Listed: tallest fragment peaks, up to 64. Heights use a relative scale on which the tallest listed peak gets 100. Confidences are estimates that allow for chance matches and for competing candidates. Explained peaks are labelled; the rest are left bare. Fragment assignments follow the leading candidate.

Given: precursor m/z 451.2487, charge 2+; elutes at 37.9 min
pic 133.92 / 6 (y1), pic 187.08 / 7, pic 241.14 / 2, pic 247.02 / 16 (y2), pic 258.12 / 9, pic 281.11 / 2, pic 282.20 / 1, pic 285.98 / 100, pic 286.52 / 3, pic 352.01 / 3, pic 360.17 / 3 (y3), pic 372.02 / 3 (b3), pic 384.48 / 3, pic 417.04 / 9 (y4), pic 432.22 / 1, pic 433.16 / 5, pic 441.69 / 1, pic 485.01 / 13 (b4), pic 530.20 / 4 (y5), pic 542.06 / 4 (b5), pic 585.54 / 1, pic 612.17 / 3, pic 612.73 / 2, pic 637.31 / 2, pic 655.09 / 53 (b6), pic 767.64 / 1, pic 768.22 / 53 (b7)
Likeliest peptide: LEELGLLD [very strong]
Modifications: none; Mass error: +2.7 ppm; Intensity explained: 53%; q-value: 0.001; Protein: TATA-box-binding protein E (tbpE, Q9HN56); Stretches of unproven order: L1-E3

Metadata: Species listed for the study: Halobacterium salinarum and Homo sapiens. Sample conditions: strain: NRC-1; material: gas vesicle-depleted cell lysate; medium: complex Halobacterium medium with trace metals (CM+). Enzymatic digestion was performed using trypsin. MS2 spectra: CID, acquired on LTQ Orbitrap. Fragment tolerance: 0.5 m/z.